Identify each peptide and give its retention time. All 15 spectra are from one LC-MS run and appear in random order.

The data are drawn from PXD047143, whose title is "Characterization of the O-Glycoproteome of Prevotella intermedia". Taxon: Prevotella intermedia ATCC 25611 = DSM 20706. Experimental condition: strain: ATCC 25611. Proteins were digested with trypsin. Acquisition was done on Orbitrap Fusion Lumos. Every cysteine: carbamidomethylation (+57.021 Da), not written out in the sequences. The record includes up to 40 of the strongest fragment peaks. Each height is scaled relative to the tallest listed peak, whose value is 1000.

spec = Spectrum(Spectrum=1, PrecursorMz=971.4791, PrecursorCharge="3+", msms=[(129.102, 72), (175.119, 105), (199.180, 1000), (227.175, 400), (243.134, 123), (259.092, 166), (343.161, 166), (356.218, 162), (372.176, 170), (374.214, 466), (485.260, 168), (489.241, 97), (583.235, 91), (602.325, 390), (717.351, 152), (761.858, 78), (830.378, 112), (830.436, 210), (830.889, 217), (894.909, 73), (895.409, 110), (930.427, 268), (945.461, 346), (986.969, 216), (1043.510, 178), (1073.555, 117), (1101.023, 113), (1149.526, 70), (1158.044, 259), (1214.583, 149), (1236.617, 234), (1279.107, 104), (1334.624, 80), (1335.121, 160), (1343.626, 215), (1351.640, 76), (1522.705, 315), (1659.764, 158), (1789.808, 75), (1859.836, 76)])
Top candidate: LIEELNDLLAEHGNDYKDLDIDAQR
P(correct): 99%
Peak identities:
mz,ion
199.18,a2
374.21,y3
227.18,b2
602.33,y5
945.46,y8
1522.71,y13
930.43,y16²⁺
1158.04,y20²⁺
1236.62,y10
986.97,y17²⁺
1343.63,y23²⁺
830.44,y7
1043.51,y18²⁺
372.18,int(IEE)
485.26,b4
259.09,int(EE)
343.16,int(LND)
356.22,b3
1335.12,y23-NH3²⁺
1659.76,y14
717.35,y6
1214.58,y21²⁺
243.13,int(IE)
1073.56,y9
1101.02,y19²⁺
830.38,y14²⁺
895.41,y15²⁺ isotope
175.12,y1
1279.11,y22²⁺
489.24,y4
1334.62,y11-NH3
761.86,y13²⁺
1351.64,y11
1859.84,y16
894.91,y15²⁺
1149.53,y20-NH3²⁺
Retention time: 48.7 min

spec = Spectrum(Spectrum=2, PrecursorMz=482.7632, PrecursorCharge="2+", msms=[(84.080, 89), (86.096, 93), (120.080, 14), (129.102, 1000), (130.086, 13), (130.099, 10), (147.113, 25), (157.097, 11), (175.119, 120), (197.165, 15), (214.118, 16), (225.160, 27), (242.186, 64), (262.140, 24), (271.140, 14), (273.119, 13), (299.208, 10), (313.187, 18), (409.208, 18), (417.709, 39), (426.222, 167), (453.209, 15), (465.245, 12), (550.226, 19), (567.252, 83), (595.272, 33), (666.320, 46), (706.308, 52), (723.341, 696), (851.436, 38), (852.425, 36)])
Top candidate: LKGVNYDR
P(correct): 99%
Peak identities:
mz,ion
129.10,int(GV-CO)
723.34,y6
426.22,y7²⁺
175.12,y1
86.10,L/I immonium
84.08,K-NH3 immonium
567.25,y4
242.19,b2
706.31,y6-NH3
666.32,y5
417.71,y7-NH3²⁺
851.44,y7
225.16,b2-NH3
550.23,y4-NH3
214.12,int(VN)
453.21,y3
271.14,int(GVN)
273.12,y2-NH3
157.10,int(GV)
299.21,b3
Retention time: 21.2 min

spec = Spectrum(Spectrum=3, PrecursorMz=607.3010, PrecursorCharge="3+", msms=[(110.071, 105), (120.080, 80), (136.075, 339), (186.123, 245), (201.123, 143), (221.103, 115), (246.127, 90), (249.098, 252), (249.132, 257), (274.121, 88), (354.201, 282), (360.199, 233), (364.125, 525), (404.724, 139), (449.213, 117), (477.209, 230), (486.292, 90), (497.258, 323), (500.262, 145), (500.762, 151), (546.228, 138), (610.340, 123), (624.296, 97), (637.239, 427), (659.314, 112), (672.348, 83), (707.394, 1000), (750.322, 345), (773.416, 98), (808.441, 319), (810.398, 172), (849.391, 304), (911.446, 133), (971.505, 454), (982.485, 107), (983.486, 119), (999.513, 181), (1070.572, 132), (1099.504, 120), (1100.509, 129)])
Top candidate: [Gln->pyro-Glu]-QHDLCIVYTPLHGAGR
P(correct): 99%
Peak identities:
mz,ion
707.39,y7
364.13,b3
971.51,y9
637.24,b5
750.32,b6
136.08,Y immonium
497.26,y5
808.44,y8
849.39,b7
354.20,y7²⁺
249.13,y5²⁺
249.10,b2
360.20,y4
477.21,b4
404.72,y8²⁺
1070.57,y10
610.34,y6
449.21,a4
221.10,a2
110.07,H immonium
246.13,int(LC-CO)
274.12,int(LC)
672.35,y12²⁺
Probably co-isolated: IGMTSVFSADGK/2 at m/z 606.80, with y6 624.30, y8 810.40, y9 911.45, y11 1099.50
Retention time: 39.0 min

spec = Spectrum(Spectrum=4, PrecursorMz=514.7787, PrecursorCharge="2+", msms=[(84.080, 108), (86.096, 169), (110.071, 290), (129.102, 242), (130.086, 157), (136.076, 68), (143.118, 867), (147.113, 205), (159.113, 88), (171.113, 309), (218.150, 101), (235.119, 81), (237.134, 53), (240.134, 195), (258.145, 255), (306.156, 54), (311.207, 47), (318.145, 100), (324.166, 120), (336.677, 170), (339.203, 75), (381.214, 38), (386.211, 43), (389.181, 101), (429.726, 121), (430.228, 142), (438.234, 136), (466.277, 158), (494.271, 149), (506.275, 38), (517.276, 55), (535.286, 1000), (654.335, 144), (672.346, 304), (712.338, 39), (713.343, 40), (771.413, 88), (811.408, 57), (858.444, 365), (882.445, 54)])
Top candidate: GLSVHPGYAK
P(correct): 99%
Peak identities:
mz,ion
535.29,y5
143.12,a2
858.44,y8
171.11,b2
672.35,y6
110.07,H immonium
258.15,b3
129.10,y1-H2O
147.11,y1
240.13,b3-H2O
336.68,y6²⁺
86.10,L/I immonium
466.28,a5
130.09,y1-NH3
494.27,b5
438.23,y4
429.73,y8²⁺
324.17,int(SVH)
84.08,K-NH3 immonium
389.18,int(PGYA)
218.15,y2
318.15,int(PGY)
771.41,y7
235.12,int(HP)
339.20,b4-H2O
136.08,Y immonium
811.41,b8
882.45,b9
306.16,int(SVH-H2O)
237.13,int(VH)
386.21,y7²⁺
381.21,y3
Retention time: 23.3 min

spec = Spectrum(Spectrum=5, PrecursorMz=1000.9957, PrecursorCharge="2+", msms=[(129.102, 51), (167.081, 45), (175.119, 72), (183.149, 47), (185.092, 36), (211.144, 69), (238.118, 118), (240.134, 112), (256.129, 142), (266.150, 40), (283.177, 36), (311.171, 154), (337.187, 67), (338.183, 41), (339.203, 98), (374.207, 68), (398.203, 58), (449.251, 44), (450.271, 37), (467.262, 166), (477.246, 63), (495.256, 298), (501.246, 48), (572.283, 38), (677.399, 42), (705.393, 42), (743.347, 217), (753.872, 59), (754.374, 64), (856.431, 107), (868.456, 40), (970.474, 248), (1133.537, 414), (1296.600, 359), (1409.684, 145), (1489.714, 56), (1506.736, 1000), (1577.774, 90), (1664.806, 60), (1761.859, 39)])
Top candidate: [Gln->pyro-Glu]-QKPSAPLYYNLGNAYYR
P(correct): 99%
Peak identities:
mz,ion
1506.74,y12
1133.54,y9
1296.60,y10
495.26,b5
970.47,y8
743.35,y6
467.26,a5
1409.68,y11
256.13,int(PSA)
238.12,int(PSA-H2O)
240.13,b2
856.43,y7
1577.77,y13
175.12,y1
211.14,int(PL)
374.21,int(PLY)
337.19,b3
754.37,y12²⁺ isotope
477.25,b5-H2O
1664.81,y14
753.87,y12²⁺
1489.71,y12-NH3
501.25,y3
183.15,int(PL-CO)
167.08,int(PS-H2O)
705.39,b7
677.40,a7
338.18,y2
868.46,b8
1761.86,y15
572.28,y4
185.09,int(PS)
Retention time: 43.5 min

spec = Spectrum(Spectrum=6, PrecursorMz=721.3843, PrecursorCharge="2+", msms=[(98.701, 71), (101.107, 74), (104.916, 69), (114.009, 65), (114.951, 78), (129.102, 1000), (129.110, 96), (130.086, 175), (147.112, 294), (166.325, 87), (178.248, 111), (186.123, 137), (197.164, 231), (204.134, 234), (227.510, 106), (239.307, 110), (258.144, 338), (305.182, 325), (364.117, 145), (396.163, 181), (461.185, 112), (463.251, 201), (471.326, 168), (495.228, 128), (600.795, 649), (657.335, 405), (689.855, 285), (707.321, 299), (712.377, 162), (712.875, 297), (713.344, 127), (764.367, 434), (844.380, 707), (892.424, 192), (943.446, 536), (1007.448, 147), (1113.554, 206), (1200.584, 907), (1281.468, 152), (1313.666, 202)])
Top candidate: KISGIVHDESATGK
P(correct): 99%
Peak identities:
mz,ion
129.10,y1-H2O
1200.58,y12
844.38,y8
600.80,y12²⁺
943.45,y9
657.34,y13²⁺
258.14,int(ISG)
305.18,y3
707.32,y7
712.88,prec-NH3²⁺
147.11,y1
204.13,y2
1113.55,y11
1313.67,y13
463.25,y5
130.09,y1-NH3
712.38,prec-H2O²⁺
186.12,y2-H2O
101.11,a1
Retention time: 21.8 min

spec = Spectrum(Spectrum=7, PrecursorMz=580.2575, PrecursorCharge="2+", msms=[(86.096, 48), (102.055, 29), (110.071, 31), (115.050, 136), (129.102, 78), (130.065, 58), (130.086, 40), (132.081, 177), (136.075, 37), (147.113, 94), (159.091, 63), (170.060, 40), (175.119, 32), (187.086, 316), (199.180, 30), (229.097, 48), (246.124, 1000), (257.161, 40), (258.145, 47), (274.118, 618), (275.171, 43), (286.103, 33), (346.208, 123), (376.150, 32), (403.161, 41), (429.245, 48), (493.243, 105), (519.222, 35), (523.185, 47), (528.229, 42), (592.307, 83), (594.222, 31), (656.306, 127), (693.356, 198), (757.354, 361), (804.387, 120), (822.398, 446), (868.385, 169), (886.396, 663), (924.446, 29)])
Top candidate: SWETYM[Oxidation]AQK
P(correct): 99%
Peak identities:
mz,ion
246.12,a2
886.40,y7
274.12,b2
822.40,y7-CH4SO
757.35,y6
693.36,y6-CH4SO
868.39,y7-H2O
656.31,y5
346.21,y3
493.24,y4
147.11,y1
592.31,y5-CH4SO
129.10,y1-H2O
159.09,W immonium
429.25,y4-CH4SO
258.15,y2-NH3
275.17,y2
528.23,y8-NH3²⁺
403.16,b3
130.09,y1-NH3
257.16,y2-H2O
136.08,Y immonium
102.06,E immonium
Retention time: 27.0 min

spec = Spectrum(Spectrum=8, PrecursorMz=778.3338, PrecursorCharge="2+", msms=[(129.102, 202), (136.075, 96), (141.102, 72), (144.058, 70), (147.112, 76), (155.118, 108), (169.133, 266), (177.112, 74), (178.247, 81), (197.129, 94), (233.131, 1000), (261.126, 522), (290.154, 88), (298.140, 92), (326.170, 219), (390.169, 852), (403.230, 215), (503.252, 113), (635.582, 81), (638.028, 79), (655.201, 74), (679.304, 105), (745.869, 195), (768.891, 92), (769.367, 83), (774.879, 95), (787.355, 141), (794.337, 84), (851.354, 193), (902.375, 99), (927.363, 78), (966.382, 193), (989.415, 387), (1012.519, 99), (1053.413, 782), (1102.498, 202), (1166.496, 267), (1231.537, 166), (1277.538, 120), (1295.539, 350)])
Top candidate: M[Oxidation]IEISDGDM[Oxidation]EGAQK
P(correct): 99%
Peak identities:
mz,ion
233.13,a2
390.17,b3
1053.41,y10
261.13,b2
989.42,y10-CH4SO
1295.54,y12
1166.50,y11
326.17,b3-CH4SO
403.23,y4
129.10,y1-H2O
1102.50,y11-CH4SO
966.38,y9
851.35,y8
1231.54,y12-CH4SO
787.36,y8-CH4SO
1277.54,y12-H2O
503.25,b4
679.30,y6
197.13,b2-CH4SO
794.34,y7
147.11,y1
Retention time: 27.0 min

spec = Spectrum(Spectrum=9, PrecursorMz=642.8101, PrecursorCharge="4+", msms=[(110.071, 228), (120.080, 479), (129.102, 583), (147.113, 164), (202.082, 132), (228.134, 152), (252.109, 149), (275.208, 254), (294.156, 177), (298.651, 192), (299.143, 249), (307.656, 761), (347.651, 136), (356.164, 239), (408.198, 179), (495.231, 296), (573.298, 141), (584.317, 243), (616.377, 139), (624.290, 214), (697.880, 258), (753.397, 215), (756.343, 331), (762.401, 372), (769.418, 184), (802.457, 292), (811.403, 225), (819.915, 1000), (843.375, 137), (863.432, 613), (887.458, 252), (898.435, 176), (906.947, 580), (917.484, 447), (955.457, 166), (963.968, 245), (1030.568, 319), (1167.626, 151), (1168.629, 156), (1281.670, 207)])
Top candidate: GVHNSFNSSDEINHLDWNNLKK
P(correct): 99%
Peak identities:
mz,ion
819.92,y13²⁺
863.43,y14²⁺
129.10,a2
906.95,y15²⁺
120.08,F immonium
917.48,y7
762.40,y12²⁺
756.34,b7
1030.57,y8
495.23,b5
802.46,y6
697.88,y11²⁺
275.21,y2
963.97,y16²⁺
584.32,y9²⁺
110.07,H immonium
811.40,y13-NH3²⁺
753.40,y12-H2O²⁺
624.29,b6-H2O
1281.67,y10
408.20,b4
294.16,b3
898.44,y15-NH3²⁺
955.46,y16-NH3²⁺
147.11,y1
1168.63,y9 isotope
228.13,int(IN)
1167.63,y9
252.11,int(HN)
616.38,y5
843.38,b8
202.08,int(NS)
Retention time: 32.8 min

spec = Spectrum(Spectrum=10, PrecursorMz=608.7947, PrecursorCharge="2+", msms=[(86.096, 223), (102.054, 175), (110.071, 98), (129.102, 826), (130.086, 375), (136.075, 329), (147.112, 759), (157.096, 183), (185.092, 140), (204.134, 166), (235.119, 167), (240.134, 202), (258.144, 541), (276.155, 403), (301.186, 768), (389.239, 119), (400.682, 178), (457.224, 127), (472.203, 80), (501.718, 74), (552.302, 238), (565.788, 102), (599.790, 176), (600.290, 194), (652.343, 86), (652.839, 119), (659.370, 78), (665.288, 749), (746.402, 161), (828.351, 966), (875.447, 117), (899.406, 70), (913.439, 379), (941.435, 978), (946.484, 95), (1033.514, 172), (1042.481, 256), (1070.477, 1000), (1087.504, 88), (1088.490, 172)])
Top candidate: YTREDYLEK
P(correct): 99%
Peak identities:
mz,ion
1070.48,b8
941.44,b7
828.35,b6
129.10,y1-H2O
147.11,y1
665.29,b5
258.14,y2-H2O
276.16,y2
913.44,a7
130.09,y1-NH3
136.08,Y immonium
1042.48,a8
552.30,y4
86.10,L/I immonium
600.29,prec-H2O²⁺ isotope
599.79,prec-H2O²⁺
102.05,E immonium
389.24,y3
Probably co-isolated: SPSAESGTSIPGK/2 at m/z 609.30, with b2 185.09, y2 204.13, y3 301.19, b5 472.20, y7 659.37, y8 746.40, y9 875.45, y10 946.48, y11 1033.51
Retention time: 23.3 min

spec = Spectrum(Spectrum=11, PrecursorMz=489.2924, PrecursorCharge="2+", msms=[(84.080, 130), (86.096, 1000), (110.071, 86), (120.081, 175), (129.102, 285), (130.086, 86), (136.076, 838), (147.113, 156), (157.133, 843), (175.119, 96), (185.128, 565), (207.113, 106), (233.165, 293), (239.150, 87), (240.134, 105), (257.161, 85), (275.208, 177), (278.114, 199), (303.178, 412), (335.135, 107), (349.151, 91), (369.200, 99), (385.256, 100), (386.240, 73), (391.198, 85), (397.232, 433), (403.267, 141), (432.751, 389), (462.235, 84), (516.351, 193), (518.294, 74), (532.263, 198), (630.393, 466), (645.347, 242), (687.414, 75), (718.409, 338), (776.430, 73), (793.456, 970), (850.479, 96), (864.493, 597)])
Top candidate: LAYNIQKK
P(correct): 99%
Peak identities:
mz,ion
86.10,L/I immonium
793.46,y6
157.13,a2
136.08,Y immonium
864.49,y7
185.13,b2
630.39,y5
397.23,y6²⁺
432.75,y7²⁺
129.10,y1-H2O
278.11,int(YN)
516.35,y4
275.21,y2
147.11,y1
403.27,y3
84.08,K-NH3 immonium
385.26,y3-H2O
349.15,int(AYN)
130.09,y1-NH3
257.16,int(QK)
391.20,int(YNI)
462.24,b4
386.24,y3-NH3
776.43,y6-NH3
Probably co-isolated: NGYLYHGR/2 at m/z 490.24, with y1 175.12, b3 335.14, y3 369.20, y4 532.26, y5 645.35
Retention time: 22.2 min

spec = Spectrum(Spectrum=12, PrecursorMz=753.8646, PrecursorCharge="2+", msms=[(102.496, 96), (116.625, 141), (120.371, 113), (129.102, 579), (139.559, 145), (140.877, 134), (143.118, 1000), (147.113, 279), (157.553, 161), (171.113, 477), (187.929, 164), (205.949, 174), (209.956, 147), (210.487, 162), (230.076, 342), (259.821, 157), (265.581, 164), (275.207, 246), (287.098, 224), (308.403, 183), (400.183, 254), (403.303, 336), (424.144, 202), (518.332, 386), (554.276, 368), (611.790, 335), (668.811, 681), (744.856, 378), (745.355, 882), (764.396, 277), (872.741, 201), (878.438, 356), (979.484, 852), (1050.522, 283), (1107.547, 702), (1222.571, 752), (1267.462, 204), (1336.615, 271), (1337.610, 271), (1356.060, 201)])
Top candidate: GLNDGATNMDDKKK
P(correct): 99%
Peak identities:
mz,ion
143.12,a2
745.36,prec-NH3²⁺
979.48,y8
1222.57,y11
1107.55,y10
668.81,y12²⁺
129.10,y1-H2O
171.11,b2
518.33,y4
744.86,prec-H2O²⁺
554.28,y10²⁺
878.44,y7
230.08,int(ND)
403.30,y3
611.79,y11²⁺
1050.52,y9
147.11,y1
764.40,y6
1336.62,y12
1337.61,y12 isotope
400.18,b4
275.21,y2
287.10,int(NDG)
Retention time: 18.2 min

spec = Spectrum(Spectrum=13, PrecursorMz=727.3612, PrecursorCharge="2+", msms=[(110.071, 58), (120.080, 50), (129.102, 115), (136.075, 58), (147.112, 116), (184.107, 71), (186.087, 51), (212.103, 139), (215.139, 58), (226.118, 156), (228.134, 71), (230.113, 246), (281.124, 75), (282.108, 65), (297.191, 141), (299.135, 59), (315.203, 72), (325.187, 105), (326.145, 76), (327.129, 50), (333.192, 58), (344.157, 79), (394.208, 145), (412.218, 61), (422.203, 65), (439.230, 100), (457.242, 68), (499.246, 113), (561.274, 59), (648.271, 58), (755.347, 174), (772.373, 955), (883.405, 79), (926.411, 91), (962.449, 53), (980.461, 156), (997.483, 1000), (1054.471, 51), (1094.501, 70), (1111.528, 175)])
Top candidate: AGTLNPQPNNNWK
P(correct): 99%
Peak identities:
mz,ion
997.48,y8
772.37,y6
230.11,b3
1111.53,y9
755.35,y6-NH3
980.46,y8-NH3
226.12,int(PQ)
212.10,b3-H2O
147.11,y1
129.10,y1-H2O
499.25,y8²⁺
325.19,b4-H2O
439.23,b5-H2O
883.41,y7-NH3
326.15,int(PNN)
228.13,int(LN)
1094.50,y9-NH3
457.24,b5
561.27,y4
215.14,int(TL)
333.19,y2
Retention time: 28.2 min

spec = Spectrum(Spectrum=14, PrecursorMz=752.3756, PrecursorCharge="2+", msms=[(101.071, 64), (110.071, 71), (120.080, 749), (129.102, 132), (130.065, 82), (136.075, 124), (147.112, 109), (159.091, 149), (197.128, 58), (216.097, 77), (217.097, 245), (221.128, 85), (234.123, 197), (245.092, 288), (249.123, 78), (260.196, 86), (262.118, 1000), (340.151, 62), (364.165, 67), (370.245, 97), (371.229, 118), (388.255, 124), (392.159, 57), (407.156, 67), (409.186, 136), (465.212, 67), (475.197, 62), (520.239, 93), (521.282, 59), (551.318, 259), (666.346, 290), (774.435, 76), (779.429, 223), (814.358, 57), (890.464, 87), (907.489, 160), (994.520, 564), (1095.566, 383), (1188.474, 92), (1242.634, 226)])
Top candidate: FNFTSQIDYQIK
P(correct): 99%
Peak identities:
mz,ion
262.12,b2
120.08,F immonium
994.52,y8
1095.57,y9
666.35,y5
245.09,b2-NH3
551.32,y4
1242.63,y10
779.43,y6
234.12,a2
907.49,y7
409.19,b3
129.10,y1-H2O
388.26,y3
136.08,Y immonium
371.23,y3-NH3
147.11,y1
370.25,y3-H2O
520.24,int(QIDY)
890.46,y7-NH3
260.20,y2
221.13,int(FT-CO)
249.12,int(FT)
216.10,int(SQ)
407.16,int(DYQ)
101.07,Q immonium
392.16,b3-NH3
Retention time: 44.0 min

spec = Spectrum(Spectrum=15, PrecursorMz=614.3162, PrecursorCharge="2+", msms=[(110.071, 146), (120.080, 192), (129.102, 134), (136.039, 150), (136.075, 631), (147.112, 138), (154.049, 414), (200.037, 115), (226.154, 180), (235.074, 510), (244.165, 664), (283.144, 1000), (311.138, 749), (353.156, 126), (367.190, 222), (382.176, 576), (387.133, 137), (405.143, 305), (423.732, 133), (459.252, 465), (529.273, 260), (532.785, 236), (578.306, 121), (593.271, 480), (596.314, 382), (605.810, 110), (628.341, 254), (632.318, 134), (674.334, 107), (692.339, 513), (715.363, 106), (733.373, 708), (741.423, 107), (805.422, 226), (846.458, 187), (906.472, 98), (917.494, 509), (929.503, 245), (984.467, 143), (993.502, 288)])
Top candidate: YFAIHHNTPK
P(correct): 99%
Peak identities:
mz,ion
283.14,a2
311.14,b2
733.37,y6
244.17,y2
136.08,Y immonium
382.18,b3
917.49,y8
459.25,y4
596.31,y5
532.79,y9²⁺
367.19,y6²⁺
120.08,F immonium
846.46,y7
226.15,y2-H2O
110.07,H immonium
984.47,b8
147.11,y1
129.10,y1-H2O
632.32,b5
423.73,y7²⁺
353.16,int(HNT)
578.31,y5-H2O
715.36,y6-H2O
Probably co-isolated: SM[Oxidation]STIVGGM[Oxidation]ANK/2 at m/z 614.29, with b2 235.07, y6 593.27, y7 692.34, y8 805.42, y9 906.47, y10 993.50
Retention time: 21.7 min